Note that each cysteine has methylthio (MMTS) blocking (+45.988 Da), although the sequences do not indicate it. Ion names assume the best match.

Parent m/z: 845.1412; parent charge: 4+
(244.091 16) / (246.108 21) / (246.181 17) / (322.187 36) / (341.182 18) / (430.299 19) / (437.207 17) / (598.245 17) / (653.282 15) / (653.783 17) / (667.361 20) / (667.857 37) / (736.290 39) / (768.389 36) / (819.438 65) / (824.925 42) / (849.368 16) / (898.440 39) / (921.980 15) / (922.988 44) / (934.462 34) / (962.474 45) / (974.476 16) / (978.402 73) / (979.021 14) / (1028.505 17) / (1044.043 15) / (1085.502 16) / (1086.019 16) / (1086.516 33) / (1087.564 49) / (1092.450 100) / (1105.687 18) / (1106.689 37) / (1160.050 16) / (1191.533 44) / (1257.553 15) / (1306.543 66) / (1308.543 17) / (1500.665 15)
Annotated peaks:
* 246.181 = y_2
* 430.299 = y_4
* 667.361 = y_11(2+)
* 768.389 = y_13(2+)
* 824.925 = y_14(2+)
* 898.440 = y_15(2+)
* 962.474 = y_17(2+)
* 1085.502 = y_19(2+)
* 598.245 = b_6-H2O
* 736.290 = b_7-NH3
* 849.368 = b_8-NH3
* 978.402 = b_9-NH3
* 1092.450 = b_10-NH3
* 1191.533 = b_11-NH3
* 1306.543 = b_12-NH3
* 653.282 = b_12-H2O(2+)
* 653.783 = b_12-NH3(2+)
* 244.091 = EN internal
Putative peptide: QGSDIDHLENVDMGAM(ox)ISDNRFDELEALVK, probability 90%
PTMs: oxidation on M16 | Molecular formula: C141H225N39O53S2 | Calculated monoisotopic mass: 3376.5551 Da | Matched intensity: 53% | Cleavages seen: 8 of 29 | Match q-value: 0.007 | Source protein: Putative aldehyde dehydrogenase-like protein YHR039C (MSC7, P38694) | Location: 420-449 | Organism: Saccharomyces cerevisiae | Measured neutral mass: 3376.536 Da | Stretches of unproven order: Q1-V11, D12-M13, G14-A15, S18-D19, N20-E26, A27-L28, V29-K30

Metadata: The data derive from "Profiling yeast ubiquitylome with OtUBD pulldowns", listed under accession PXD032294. The sample originates from Saccharomyces cerevisiae. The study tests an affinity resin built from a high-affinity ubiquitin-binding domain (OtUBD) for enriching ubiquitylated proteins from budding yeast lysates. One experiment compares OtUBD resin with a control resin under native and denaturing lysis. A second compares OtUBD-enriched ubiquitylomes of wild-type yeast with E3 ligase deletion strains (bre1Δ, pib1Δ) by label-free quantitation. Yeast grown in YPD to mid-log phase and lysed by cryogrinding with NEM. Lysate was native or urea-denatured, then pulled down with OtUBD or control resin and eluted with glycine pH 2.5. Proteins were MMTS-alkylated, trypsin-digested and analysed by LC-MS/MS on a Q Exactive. Sample conditions: material: whole cell lysate, affinity pulldown eluate; medium: YPD; time: mid-exponential phase. Proteins were proteolysed with trypsin. Instrument for these spectra: Q Exactive.